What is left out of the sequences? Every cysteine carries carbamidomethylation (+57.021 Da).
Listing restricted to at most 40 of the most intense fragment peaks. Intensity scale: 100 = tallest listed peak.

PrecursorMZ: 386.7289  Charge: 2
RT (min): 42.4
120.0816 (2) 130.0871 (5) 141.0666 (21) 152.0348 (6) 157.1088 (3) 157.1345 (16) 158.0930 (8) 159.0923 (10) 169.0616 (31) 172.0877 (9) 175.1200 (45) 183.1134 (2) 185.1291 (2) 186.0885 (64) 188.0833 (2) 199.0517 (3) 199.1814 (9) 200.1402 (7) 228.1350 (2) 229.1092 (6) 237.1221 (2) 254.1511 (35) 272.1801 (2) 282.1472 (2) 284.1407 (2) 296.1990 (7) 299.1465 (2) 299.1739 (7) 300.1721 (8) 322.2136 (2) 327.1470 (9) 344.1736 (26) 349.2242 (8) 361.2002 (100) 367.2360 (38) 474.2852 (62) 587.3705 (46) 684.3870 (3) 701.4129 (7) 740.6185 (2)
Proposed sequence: ANLIWR (confidence 0.98)
Modified residues: none | Monoisotopic mass: 771.4392 Da | Explained intensity: 69% | Bonds covered: 5 of 5 | Observed mass: 771.443 Da
Peak identities: 157.1088 [y(1)-H2O]; 158.0930 [a(2)]; 159.0923 [immonium W]; 169.0616 [b(2)-NH3]; 175.1200 [y(1)]; 186.0885 [b(2)]; 200.1402 [int NL-CO]; 228.1350 [int NL]; 282.1472 [b(3)-NH3]; 299.1739 [b(3)]; 300.1721 [int IW]; 344.1736 [y(2)-NH3]; 361.2002 [y(2)]; 474.2852 [y(3)]; 587.3705 [y(4)]; 684.3870 [y(5)-NH3]; 701.4129 [y(5)]

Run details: The specimen is from Homo sapiens. The proteins underwent trypsin digestion. Fragmentation: HCD.